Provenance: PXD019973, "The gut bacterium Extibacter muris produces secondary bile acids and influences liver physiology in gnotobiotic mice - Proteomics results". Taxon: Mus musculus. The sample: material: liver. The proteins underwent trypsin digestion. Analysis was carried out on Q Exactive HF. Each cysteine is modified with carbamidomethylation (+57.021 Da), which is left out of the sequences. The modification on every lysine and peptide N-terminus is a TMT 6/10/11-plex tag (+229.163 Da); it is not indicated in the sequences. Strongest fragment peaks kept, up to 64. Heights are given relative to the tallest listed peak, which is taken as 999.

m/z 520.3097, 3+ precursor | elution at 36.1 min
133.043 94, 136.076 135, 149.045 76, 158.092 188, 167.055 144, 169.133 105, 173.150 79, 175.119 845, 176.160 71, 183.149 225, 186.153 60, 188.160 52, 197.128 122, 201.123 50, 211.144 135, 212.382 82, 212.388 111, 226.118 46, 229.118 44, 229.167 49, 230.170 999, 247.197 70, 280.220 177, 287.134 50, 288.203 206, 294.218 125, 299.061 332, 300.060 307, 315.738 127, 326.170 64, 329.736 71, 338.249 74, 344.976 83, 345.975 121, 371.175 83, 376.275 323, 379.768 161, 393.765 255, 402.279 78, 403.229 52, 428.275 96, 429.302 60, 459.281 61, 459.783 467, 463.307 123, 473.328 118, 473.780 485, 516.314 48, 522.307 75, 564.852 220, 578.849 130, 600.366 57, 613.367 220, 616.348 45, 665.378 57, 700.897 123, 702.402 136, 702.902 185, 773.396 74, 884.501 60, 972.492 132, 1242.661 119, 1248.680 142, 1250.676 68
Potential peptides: {"KAQCPIVER": 0.99}
Elemental formula: C62[13C]8H121N17[15N]2O18S | Calculated mass: 1557.9067 Da | Precursor mass error: +0.4 ppm | Bonds covered: 7 of 8 | From protein: Small ribosomal subunit protein uS7 (Rps5, P97461) | Species: Mus musculus | Precursor neutral mass: 1557.907 Da | Order taken from the database: V7-E8
Peak assignments:
* 133.04 = immonium C(cam)
* 158.09 = y1-17
* 175.12 = y1
* 230.17 = tag ion
* 287.13 = y2-17
* 294.22 = b1(2+)
* 329.74 = b2(2+)
* 371.18 = int(CPI)
* 393.77 = b3(2+)
* 403.23 = y3
* 473.78 = b4(2+)
* 516.31 = y4
* 522.31 = b5(2+)
* 578.85 = b6(2+)
* 613.37 = y5
* 773.40 = y6
* 972.49 = y8